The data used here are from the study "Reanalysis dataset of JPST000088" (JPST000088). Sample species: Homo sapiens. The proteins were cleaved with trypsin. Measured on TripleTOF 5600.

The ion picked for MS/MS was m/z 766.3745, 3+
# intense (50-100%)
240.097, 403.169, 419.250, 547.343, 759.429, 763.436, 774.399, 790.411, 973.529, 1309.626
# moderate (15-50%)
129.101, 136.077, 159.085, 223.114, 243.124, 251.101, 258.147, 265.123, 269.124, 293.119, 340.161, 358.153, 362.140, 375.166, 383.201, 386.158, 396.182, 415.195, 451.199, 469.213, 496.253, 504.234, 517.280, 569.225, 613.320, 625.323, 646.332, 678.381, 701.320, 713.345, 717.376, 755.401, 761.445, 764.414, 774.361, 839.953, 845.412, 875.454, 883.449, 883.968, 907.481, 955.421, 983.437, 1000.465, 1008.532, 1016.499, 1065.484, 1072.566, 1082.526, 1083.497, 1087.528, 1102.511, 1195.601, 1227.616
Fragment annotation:
* 496.253 = y3
* 1309.626 = y10
* 883.449 = y15++
* 240.097 = b2
* 403.169 = b3
* 1102.511 = b10
* 129.101 = y1-H2O
* 375.166 = a3
* 136.077 = imm Y
ID: [Gln->pyro-Glu]-QQYESVAAKNLQEAEEWYK (highly likely, 90%)
Modified residues: cyclisation to pyroglutamate on the N-terminus | Molecular formula: C103H149N25O35 | Monoisotopic mass: 2296.0648 Da | Bond coverage: 6 of 18 | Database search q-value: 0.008 | Taxon: Homo sapiens | Measured neutral mass: 2296.102 Da | Order taken from the database: Q1-Q2, S5-K9, L11-E16, W17-K19